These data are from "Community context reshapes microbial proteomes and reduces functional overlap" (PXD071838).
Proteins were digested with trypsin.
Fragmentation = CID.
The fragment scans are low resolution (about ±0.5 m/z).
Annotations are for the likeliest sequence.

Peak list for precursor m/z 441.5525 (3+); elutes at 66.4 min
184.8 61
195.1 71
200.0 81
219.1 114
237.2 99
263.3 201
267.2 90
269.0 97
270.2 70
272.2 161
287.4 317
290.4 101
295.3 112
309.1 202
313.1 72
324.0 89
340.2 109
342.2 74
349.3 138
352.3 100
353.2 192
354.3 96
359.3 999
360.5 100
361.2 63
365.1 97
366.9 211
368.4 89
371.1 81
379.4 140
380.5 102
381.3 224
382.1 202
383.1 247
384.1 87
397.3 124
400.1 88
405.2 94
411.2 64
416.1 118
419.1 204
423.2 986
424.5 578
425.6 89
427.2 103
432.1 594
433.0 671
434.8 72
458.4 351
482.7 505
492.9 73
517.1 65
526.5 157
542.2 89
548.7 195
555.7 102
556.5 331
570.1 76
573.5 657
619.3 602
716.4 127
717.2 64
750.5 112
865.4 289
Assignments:
272.2,y2 +PR
359.3,y3 +S
458.4,y4 +V
573.5,y5 +D
287.4,y5²⁺
619.3,b5
750.5,b6 +M
865.4,b7 +D
433.0,b7²⁺
482.7,b8²⁺ +V
526.5,b9²⁺ +S
342.2,y3-NH3
366.9,b6-H2O²⁺
424.5,b7-H2O²⁺
Ranking:
- NLIDYMDVSPR, probability 0.99
Elemental formula: C57H91N15O19S; Monoisotopic mass: 1321.6336 Da; Error: +1.5 ppm; Cleavages seen: 5 of 10; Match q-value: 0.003; Source protein: DNA-directed RNA polymerase subunit beta (rpoB, A0A1M5ZRY5); Position in protein: 636-646; Neutral mass: 1321.636 Da; Residues whose order the peaks leave open: N1-Y5, P10-R11